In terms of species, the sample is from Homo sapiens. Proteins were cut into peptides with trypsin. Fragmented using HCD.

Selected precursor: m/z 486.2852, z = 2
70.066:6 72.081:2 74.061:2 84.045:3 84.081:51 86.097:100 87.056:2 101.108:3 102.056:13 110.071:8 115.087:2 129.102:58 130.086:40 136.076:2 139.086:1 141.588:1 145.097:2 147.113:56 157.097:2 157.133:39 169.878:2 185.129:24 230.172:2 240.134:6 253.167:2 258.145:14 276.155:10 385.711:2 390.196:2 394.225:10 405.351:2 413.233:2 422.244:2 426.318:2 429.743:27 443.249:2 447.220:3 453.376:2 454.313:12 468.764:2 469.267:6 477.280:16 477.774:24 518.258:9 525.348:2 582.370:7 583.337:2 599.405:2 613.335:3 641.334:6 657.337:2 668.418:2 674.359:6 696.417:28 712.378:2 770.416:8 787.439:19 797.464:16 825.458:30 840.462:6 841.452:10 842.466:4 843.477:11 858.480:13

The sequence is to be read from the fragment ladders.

The precursor m/z of 486.2852 at charge 2+ translates to a neutral mass of 970.556 Da.

Here is the y series, read from the C-terminus and starting from water plus a proton (19.018):
y1 147.113: +128.095 = K
y2 276.155: +129.042 = E
y3 390.196: +114.041 = N
y4 447.220: +57.024 = G
y5 518.258: +71.038 = A
y6 674.359: +156.101 = R
y7 787.439: +113.080 = L/I
y8 858.480: +71.041 = A
End of the y ladder to MH+: 113.08 = L/I

b-ion series, N-terminus onward, starting at 1.007 (a proton):
b2 185.129: +184.122 = possibly A + L/I
b4 454.313: +269.184 = possibly L/I + R
b5 525.348: +71.035 = A
b6 582.370: +57.022 = G
b7 696.417: +114.047 = N
b8 825.458: +129.041 = E
Difference between MH+ less water and the last b ion: 128.09 = K

The peptide assignment is LALRAGNEK, for which the calculated mass is 970.556 Da. The steps do not tell L from I, so the letters chosen there are not shown by the ladders.

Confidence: 99%
Explained peaks:
86.097,L/I immonium
129.102,y1-H2O
147.113,y1
84.081,K-NH3 immonium
130.086,y1-NH3
157.133,a2
825.458,b8
696.417,b7
429.743,y8²⁺
185.129,b2
477.774,p-NH3²⁺
787.439,y7
797.464,a8
477.280,p-H2O²⁺
258.145,y2-H2O
102.056,E immonium
858.480,y8
454.313,b4
394.225,y7²⁺
841.452,y8-NH3
276.155,y2
518.258,y5
770.416,y7-NH3
582.370,b6
674.359,y6
840.462,y8-H2O
447.220,y4
84.045,E-H2O immonium
101.108,K immonium
657.337,y6-NH3
413.233,b8²⁺
385.711,y7-NH3²⁺
525.348,b5
426.318,a4
87.056,N immonium
668.418,a7
390.196,y3